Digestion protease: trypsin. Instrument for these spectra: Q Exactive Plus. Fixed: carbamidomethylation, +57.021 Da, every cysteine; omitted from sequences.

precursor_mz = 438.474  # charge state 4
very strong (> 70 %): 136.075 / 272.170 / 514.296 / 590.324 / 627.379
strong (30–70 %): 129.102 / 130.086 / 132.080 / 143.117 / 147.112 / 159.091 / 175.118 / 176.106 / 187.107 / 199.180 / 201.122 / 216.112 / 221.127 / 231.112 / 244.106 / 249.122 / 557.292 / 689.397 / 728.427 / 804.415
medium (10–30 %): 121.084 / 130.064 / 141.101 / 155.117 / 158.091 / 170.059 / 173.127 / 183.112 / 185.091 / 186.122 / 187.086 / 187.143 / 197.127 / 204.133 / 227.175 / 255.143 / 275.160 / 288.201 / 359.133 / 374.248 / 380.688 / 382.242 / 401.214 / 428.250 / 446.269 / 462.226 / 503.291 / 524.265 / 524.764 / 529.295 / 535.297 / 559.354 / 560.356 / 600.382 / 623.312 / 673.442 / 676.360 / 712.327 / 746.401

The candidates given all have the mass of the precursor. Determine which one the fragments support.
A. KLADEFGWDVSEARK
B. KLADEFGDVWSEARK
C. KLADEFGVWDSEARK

The answer is A, KLADEFGWDVSEARK.

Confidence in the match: 99%
Identified fragments: [(129.102, "y1-18"), (130.086, "y1-17"), (147.112, "y1"), (159.091, "imm. W"), (374.248, "y3"), (428.250, "b4"), (503.291, "y4"), (524.265, "y9^2"), (524.764, "y9^2 isotope"), (529.295, "a5"), (557.292, "b5"), (590.324, "y5"), (689.397, "y6"), (804.415, "y7")]